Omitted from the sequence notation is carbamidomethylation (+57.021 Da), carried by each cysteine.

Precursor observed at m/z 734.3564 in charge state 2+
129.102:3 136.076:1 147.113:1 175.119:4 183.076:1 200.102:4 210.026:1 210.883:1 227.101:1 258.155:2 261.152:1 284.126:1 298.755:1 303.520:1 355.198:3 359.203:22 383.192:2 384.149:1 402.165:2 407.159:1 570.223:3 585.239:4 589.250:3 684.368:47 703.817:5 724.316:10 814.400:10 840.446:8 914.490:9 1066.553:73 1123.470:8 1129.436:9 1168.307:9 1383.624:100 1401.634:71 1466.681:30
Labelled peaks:
  175.119 y1 +R
  359.203 y3 +PS
  684.368 y6 +PLD
  840.446 y8 +GV
  1066.553 y10 +PE
  200.102 b2 +AQ
  402.165 b4 +SD
  183.076 b2-NH3
  384.149 b4-H2O
  284.126 int. PEG
  383.192 int. PEGV
Best match: AQSDPEGVPLDPSR
Confidence: 90%
Molecular formula: C61H98N18O24
Monoisotopic mass: 1466.7001 Da
Matched intensity: 36%
Backbone bonds with an ion: 6 of 13
Species: Chlamydomonas reinhardtii
Neutral mass: 1466.698 Da
Order not fixed by the main ion series: A1-Q2, S3-D4, P5-E6, G7-V8, P9-D11, P12-S13

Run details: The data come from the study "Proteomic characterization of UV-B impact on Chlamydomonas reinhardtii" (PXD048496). Species of origin: Chlamydomonas reinhardtii. Recorded for this sample: material: cells, membrane-enriched pellet; treatment: control (UV-B blocked); time: 16 h; medium: High Salt Medium. The protein sample was treated with trypsin for digestion. Acquired on Q Exactive HF.